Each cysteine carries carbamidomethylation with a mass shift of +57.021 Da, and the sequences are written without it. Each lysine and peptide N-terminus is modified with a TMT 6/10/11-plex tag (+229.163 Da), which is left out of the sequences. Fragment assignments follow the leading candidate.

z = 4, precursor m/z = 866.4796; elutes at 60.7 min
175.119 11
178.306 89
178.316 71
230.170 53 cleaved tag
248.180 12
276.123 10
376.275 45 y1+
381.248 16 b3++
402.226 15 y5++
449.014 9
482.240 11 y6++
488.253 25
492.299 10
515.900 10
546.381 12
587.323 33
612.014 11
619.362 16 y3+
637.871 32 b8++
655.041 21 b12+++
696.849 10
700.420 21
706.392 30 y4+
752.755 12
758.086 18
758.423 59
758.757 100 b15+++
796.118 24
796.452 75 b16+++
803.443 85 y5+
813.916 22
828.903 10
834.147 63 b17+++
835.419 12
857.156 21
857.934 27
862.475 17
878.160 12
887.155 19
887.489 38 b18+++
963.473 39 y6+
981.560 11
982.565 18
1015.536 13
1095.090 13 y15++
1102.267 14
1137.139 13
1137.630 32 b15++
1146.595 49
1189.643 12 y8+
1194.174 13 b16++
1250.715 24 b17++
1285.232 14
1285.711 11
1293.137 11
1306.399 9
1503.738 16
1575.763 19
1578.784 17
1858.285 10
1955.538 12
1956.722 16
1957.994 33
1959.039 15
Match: SSKPVTTDN[Deamidated]SEKPVDIICPSQDK
Confidence: speculative
Alternatives: SSKPVTTDNSEKPVDIICPSQDK as its M+1 isotope, speculative
A deamidated peptide is hard to tell from a heavier isotope of the unmodified one.

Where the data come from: The sample comes from Arabidopsis thaliana. Enzyme: trypsin. Fragmentation by HCD; spectra measured on Orbitrap Fusion Lumos.